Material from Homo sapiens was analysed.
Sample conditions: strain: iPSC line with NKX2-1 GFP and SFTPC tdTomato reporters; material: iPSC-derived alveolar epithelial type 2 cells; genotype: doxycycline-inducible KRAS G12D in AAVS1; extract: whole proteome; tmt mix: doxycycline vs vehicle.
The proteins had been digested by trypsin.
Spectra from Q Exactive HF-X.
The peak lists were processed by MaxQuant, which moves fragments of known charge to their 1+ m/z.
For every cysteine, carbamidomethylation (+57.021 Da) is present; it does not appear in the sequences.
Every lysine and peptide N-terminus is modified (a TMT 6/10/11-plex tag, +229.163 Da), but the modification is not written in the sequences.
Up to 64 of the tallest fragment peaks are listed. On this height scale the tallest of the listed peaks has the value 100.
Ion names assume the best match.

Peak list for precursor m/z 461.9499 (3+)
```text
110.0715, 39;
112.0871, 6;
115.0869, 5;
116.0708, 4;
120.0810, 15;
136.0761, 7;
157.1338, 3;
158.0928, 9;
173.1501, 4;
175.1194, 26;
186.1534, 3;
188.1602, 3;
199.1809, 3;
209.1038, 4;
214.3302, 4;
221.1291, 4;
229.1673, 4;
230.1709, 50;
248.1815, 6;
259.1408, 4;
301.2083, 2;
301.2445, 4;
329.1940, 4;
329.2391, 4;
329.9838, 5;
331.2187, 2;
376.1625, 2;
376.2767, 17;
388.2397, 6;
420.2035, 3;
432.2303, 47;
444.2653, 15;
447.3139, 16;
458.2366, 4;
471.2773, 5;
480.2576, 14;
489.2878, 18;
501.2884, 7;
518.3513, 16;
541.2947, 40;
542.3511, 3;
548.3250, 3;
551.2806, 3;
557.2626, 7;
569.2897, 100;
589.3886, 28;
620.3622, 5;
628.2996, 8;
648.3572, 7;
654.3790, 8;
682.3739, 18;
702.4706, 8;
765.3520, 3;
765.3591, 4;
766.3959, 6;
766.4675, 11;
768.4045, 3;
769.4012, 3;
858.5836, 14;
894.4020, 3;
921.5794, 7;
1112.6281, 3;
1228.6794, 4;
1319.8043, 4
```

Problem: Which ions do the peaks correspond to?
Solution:
* 376.2767 = y1
* 447.3139 = y2
* 518.3513 = y3
* 589.3886 = y4
* 702.4706 = y5
* 432.2303 = b2
* 569.2897 = b3
* 682.3739 = b4
* 551.2806 = b3-H2O
* 541.2947 = a3
* 654.3790 = a4
* 110.0715 = imm. H
* 230.1709 = whole tag

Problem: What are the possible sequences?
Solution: SDHLIAAAK
P(correct): 0.99

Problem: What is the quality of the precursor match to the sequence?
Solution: The error is -0.6 ppm, given a calculated m/z of 461.9502.

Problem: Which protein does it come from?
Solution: Spindle and centriole-associated protein 1 (SPICE1, Q8N0Z3), residues 112 to 120.

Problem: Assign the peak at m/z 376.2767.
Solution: The ion y1 gives the peak at m/z 376.2767; it corresponds to the last residue (K), charge 1+.

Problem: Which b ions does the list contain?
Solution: b2, b3 and b4.